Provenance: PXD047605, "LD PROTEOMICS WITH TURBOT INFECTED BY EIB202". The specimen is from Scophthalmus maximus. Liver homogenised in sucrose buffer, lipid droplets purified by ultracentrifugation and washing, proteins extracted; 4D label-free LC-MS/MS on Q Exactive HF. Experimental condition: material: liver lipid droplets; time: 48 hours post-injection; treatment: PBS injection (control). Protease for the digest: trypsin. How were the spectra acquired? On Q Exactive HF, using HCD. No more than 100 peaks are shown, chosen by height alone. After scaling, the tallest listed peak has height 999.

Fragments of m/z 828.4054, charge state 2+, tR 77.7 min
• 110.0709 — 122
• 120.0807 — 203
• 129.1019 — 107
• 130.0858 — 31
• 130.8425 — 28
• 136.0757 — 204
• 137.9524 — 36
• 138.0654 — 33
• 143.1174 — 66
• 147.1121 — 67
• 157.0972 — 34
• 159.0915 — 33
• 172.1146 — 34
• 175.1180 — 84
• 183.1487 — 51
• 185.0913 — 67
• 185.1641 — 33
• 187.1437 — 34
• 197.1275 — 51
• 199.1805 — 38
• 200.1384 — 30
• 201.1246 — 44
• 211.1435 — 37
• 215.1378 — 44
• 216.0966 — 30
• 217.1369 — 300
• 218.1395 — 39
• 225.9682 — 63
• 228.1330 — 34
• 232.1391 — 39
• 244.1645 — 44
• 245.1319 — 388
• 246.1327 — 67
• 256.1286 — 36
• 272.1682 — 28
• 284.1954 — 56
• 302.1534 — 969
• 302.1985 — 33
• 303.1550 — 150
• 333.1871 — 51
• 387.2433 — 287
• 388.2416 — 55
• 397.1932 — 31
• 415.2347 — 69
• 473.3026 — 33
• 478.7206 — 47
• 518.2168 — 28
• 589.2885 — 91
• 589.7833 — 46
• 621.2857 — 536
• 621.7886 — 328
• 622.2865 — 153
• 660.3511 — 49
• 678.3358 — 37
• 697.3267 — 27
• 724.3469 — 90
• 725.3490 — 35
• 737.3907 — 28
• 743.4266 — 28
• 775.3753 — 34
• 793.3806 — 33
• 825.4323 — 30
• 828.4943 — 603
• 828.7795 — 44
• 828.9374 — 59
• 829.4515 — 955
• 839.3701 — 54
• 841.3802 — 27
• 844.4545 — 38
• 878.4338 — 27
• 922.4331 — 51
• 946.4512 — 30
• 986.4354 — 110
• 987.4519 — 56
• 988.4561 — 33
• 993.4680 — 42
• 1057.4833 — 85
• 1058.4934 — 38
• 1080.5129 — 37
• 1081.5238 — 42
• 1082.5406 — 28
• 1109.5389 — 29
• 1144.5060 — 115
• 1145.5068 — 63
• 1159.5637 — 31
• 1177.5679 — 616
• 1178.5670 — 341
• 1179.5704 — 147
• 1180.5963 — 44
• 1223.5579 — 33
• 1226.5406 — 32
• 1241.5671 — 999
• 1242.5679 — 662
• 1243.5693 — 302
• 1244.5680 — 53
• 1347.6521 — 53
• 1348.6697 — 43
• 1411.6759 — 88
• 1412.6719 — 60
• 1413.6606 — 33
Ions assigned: y1 +R 175.12 | y2 +G 232.14 | y3 +T 333.19 | y6 +M[+15.9949]ML 724.35 | y7 +D 839.37 | y8 +F 986.44 | y9 +A 1057.48 | y10 +S 1144.51 | y11 +P 1241.57 | y11^2+ 621.29 | y13 +GL 1411.68 | b2 +ML 245.13 | b3 +G 302.15 | b4 +L 415.23 | y6-CH4SO 660.35 | y7-CH4SO 775.38 | y10-CH4SO 1080.51 | y11-CH4SO 1177.57 | y11-H2O 1223.56 | y11-CH4SO^2+ 589.29 | y13-H2O^2+ 697.33 | a2 217.14 | a4 387.24 | int PS-CO 157.10 | int LP-CO 183.15 | int PS 185.09 | int LT-CO 187.14 | int LT-H2O 197.13 | int LP 211.14 | int LT 215.14 | int PSA 256.13 | int LGL 284.20 | Imm-F 120.08 | a2 isotope 218.14 | b2 isotope 246.13 | b3 isotope 303.16 | y11^2+ isotope 621.79 | y11^2+ 2nd isotope 622.29 | y6 isotope 725.35 | y9 isotope 1058.49 | y10-CH4SO isotope 1081.52 | y10 isotope 1145.51 | y11-CH4SO isotope 1178.57 | y11-CH4SO 2nd isotope 1179.57 | y11 isotope 1242.57 | y11 2nd isotope 1243.57 | y11 3rd isotope 1244.57 | y13 isotope 1412.67
First choice: MLGLPSAFDM[+15.9949]MLTGR (low, 50%) / MLGLPSAFDMM[+15.9949]LTGR (low, 45%)
The fragments leave the site open.